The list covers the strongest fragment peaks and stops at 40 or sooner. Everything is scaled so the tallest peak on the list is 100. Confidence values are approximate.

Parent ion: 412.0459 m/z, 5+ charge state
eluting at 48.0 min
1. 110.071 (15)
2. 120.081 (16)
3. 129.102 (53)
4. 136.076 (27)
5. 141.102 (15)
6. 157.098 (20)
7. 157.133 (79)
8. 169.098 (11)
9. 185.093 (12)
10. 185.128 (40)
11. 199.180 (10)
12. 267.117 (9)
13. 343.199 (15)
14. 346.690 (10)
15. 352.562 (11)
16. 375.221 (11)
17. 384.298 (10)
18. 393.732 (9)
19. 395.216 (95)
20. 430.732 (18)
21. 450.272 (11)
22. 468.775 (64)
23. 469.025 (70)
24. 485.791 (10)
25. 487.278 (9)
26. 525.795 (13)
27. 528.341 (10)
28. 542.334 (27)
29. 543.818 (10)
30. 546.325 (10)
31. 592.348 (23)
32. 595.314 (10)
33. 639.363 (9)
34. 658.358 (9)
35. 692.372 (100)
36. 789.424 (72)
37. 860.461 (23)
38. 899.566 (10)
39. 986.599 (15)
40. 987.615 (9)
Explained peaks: y4 = 595.314 | y5 +P = 692.372 | y5^2+ = 346.690 | y6 +P = 789.424 | y6^2+ = 395.216 | y7 +A = 860.461 | y7^2+ = 430.732 | y8^2+ +I = 487.278 | y9^2+ +I = 543.818 | y15^3+ = 592.348 | y16^5+ +P = 375.221 | b2 +LA = 185.128 | b9^2+ = 485.791 | b10^2+ +I = 542.334 | a2 = 157.133 | internal AP-CO = 141.102 | internal PS-CO = 157.098 | internal AP = 169.098 | internal PS = 185.093 | internal PSTMKI = 658.358 | Imm-Y = 136.076
Peptide call: LAPSTMKIKIIAPPERKY
Conf.: 90%
Other possibilities: nothing close
Modified residues: none | Elemental formula: C95H162N24O24S | Theoretical neutral mass: 2055.1915 Da | Explained intensity: 63% | Neutral mass: 2055.193 Da

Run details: The study's record names Escherichia coli and Homo sapiens. Recorded for this sample: strain: A549; material: cells. The peptides were measured without protease digestion. Spectra from Orbitrap Exploris 480, fragmentation method HCD.